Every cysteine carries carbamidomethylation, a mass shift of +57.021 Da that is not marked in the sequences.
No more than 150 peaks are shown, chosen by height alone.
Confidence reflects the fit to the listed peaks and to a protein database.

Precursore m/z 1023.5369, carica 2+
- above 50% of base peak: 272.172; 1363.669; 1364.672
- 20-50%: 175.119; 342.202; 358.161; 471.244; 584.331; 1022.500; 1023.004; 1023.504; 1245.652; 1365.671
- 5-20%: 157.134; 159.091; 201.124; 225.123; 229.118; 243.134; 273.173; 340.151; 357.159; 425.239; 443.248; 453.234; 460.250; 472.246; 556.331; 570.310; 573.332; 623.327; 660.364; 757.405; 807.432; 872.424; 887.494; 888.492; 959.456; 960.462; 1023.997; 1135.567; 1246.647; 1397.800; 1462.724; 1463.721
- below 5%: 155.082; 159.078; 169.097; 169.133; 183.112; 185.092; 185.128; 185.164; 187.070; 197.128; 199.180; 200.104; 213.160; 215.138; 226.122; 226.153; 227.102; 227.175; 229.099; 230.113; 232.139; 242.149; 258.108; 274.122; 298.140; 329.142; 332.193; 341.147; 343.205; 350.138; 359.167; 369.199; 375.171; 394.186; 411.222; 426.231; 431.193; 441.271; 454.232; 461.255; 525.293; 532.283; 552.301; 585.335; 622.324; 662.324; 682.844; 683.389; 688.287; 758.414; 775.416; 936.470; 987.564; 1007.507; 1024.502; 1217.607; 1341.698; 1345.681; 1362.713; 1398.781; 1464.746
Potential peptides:
  ELDLLVPMQAEFSLGAGQK, strong
Mods: none
Elemental formula: C91H148N22O29S
Share of listed intensity explained: 54%
Cleavages seen: 13 of 18
Protein match: SapC protein, putative (SPO2717, Q5LPX9)
Protein positions: 168-186
Protein's organism: Ruegeria pomeroyi
Order taken from the database: E1-L2, P7-M8, G15-A16, G17-K19
Assignments:
- 169.133: internal VP-CO
- 183.112: internal SL-H2O
- 185.164: internal LV-CO
- 197.128: internal VP
- 199.180: internal LL-CO
- 200.104: internal QA
- 201.124: internal SL
- 213.160: internal LV
- 215.138: a2
- 225.123: b2-H2O
- 227.175: internal LL
- 229.099: internal PM
- 229.118: internal LD
- 242.149: internal LGA
- 243.134: b2
- 329.142: internal QAE
- 332.193: y3
- 340.151: b3-H2O
- 342.202: internal LDL
- 343.205: internal LDL+i
- 357.159: internal PMQ
- 358.161: b3
- 359.167: b3+i
- 441.271: internal DLLV
- 443.248: a4
- 453.234: b4-H2O
- 460.250: y5
- 461.255: y5+i
- 471.244: b4
- 472.246: b4+i
- 556.331: a5
- 573.332: y6
- 584.331: b5
- 585.335: b5+i
- 660.364: y7
- 683.389: b6
- 807.432: y8
- 936.470: y9
- 1007.507: y10
- 1135.567: y11
- 1345.681: y13-H2O
- 1363.669: y13
- 1364.672: y13+i
- 1365.671: y13+2i
- 1462.724: y14
- 1463.721: y14+i

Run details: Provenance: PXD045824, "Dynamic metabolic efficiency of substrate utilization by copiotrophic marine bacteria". Organisms in this study: Alteromonas macleodii and Ruegeria pomeroyi DSS-3. Sample details: strain: DSS-3; material: cells; medium: acetate. The protease used was trypsin. Run on Orbitrap Fusion.